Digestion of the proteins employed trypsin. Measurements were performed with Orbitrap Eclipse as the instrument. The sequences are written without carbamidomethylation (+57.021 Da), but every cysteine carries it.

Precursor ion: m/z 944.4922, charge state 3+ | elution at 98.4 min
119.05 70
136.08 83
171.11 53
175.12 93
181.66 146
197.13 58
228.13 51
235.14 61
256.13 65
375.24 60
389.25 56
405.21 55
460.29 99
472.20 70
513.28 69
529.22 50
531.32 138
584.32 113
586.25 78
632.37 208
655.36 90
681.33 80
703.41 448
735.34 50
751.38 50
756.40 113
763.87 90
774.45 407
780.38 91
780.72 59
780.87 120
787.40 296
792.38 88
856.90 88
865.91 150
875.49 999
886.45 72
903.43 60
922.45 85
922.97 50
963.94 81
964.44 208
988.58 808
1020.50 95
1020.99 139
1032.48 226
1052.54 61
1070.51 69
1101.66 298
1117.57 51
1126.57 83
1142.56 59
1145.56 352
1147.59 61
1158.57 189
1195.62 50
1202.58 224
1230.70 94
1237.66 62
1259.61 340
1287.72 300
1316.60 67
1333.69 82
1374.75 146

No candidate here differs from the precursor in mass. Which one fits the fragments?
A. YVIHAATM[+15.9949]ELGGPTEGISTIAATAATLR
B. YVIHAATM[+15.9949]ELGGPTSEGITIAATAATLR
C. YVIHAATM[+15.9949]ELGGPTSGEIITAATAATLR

Answer: C
How many b and y ions does each candidate match? 19 for A, 22 for B and 24 for C.

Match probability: 0.99
Interpreted peaks: 175.12 y1, 389.25 y3, 460.29 y4, 531.32 y5, 632.37 y6, 703.41 y7, 774.45 y8, 875.49 y9, 988.58 y10, 1101.66 y11, 1230.70 y12, 1287.72 y13, 1374.75 y14, 513.28 b4, 584.32 b5, 655.36 b6, 756.40 b7, 903.43 b8, 1032.48 b9, 1145.56 b10, 1202.58 b11, 1259.61 b12, 865.91 b17 2+, 922.45 b18 2+, 763.87 b15-H2O 2+, 792.38 b16-H2O 2+, 856.90 b17-H2O 2+, 1020.50 b20-H2O 2+, 235.14 a2, 1117.57 a10, 171.11 internal-LG, 228.13 internal-LGG, 256.13 internal-GPT, 472.20 internal-PTSGE, 136.08 imm(Y)